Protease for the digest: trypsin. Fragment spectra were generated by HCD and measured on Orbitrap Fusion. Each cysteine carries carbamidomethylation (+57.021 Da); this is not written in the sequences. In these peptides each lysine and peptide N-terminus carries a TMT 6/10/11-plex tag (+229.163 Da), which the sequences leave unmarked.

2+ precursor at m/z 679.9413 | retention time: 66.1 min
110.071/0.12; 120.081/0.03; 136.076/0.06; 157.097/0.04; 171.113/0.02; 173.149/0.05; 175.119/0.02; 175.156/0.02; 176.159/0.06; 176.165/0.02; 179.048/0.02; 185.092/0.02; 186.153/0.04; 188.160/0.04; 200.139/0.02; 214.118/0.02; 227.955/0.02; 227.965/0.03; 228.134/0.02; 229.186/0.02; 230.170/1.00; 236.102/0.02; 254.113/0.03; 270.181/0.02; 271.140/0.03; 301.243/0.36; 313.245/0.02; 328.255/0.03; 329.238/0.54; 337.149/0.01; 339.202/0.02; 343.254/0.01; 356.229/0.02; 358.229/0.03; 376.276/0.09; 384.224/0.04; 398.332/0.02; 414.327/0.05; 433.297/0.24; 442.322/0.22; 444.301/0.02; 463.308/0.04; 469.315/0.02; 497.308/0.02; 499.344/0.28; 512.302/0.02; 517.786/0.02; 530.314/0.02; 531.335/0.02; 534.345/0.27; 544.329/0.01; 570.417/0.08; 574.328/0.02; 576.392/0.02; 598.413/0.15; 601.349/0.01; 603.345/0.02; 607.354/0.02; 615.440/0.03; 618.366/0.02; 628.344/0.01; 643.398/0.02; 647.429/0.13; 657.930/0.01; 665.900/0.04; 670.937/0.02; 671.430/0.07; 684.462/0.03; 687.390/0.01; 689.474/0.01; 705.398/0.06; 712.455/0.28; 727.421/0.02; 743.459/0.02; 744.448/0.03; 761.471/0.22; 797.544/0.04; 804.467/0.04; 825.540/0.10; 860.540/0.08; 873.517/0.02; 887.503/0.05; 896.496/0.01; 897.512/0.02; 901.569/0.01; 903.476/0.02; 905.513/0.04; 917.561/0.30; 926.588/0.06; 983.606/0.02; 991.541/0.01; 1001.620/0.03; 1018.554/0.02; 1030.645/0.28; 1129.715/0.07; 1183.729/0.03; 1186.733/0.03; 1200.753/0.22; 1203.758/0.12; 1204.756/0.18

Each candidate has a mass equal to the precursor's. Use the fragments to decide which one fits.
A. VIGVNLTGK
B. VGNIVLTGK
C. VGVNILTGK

The answer is A. Matched b and y ions per candidate: 16 for A, 10 for B and 10 for C.

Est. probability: 99%
Ion assignments: 157.10: int. GV; 171.11: int. IG; 200.14: int. NL-CO; 214.12: int. VN; 228.13: int. NL; 230.17: intact tag; 270.18: int. IGV; 271.14: int. GVN; 301.24: a(1); 329.24: b(1); 376.28: y(1); 384.22: int. IGVN; 414.33: a(2); 433.30: y(2); 442.32: b(2); 499.34: b(3); 534.35: y(3); 570.42: a(4); 598.41: b(4); 647.43: y(4); 670.94: p-H2O(2+); 671.43: p-NH3(2+); 684.46: a(5); 712.46: b(5); 743.46: y(5)-H2O; 744.45: y(5)-NH3; 761.47: y(5); 797.54: a(6); 825.54: b(6); 860.54: y(6); 917.56: y(7); 926.59: b(7); 983.61: b(8); 1030.65: y(8)